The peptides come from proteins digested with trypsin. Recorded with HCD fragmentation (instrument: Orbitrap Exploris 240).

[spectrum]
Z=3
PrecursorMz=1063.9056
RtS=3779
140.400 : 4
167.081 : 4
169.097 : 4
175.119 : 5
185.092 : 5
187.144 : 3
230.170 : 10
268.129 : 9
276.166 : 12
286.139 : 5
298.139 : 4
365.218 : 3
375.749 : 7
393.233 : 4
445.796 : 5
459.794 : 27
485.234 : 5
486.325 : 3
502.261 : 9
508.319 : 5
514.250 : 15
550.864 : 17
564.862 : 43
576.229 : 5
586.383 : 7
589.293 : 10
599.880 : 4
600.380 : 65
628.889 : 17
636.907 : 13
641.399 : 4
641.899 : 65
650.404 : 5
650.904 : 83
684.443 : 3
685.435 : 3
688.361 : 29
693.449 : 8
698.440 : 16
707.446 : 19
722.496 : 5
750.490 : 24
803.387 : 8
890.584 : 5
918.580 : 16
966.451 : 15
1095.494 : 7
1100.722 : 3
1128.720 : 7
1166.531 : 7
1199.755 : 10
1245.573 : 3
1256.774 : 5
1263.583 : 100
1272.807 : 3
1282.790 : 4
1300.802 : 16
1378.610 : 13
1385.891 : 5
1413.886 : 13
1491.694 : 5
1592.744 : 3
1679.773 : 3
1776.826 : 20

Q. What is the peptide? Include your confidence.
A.
1. (tmt)-YK(tmt)PAPLATLPSTLDPAEYDVSPETR, near certain

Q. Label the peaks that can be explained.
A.
175.119  y1 +R
276.166  y2 +T
502.261  y4 +PE
589.293  y5 +S
688.361  y6 +V
803.387  y7 +D
966.451  y8 +Y
1095.494  y9 +E
1166.531  y10 +A
1263.583  y11 +P
1378.610  y12 +D
1491.694  y13 +L
1592.744  y14 +T
1679.773  y15 +S
1776.826  y16 +P
393.233  b1 +(tmt)-Y
750.490  b2 +K(tmt)
375.749  b2^2
918.580  b4 +PA
459.794  b4^2
508.319  b5^2 +P
1128.720  b6 +L
564.862  b6^2
1199.755  b7 +A
600.380  b7^2
1300.802  b8 +T
650.904  b8^2
1413.886  b9 +L
707.446  b9^2
485.234  y4-17
1245.573  y11-18
1282.790  b8-18
641.899  b8-18^2
698.440  b9-18^2
722.496  a2
890.584  a4
1100.722  a6
1272.807  a8
1385.891  a9
167.081  int PS-18
169.097  int PA
185.092  int PS
268.129  int PST-18
286.139  int PST
298.139  int PAE
514.250  int PSTLD
576.229  int PAEYD
230.170  tag ion

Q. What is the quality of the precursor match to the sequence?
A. We calculate m/z 1063.9076, so the error is -1.9 ppm.

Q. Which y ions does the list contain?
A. y1, y2, y4, y5, y6, y7, y8, y9, y10, y11, y12, y13, y14, y15 and y16.

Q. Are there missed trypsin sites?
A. The peptide contains none.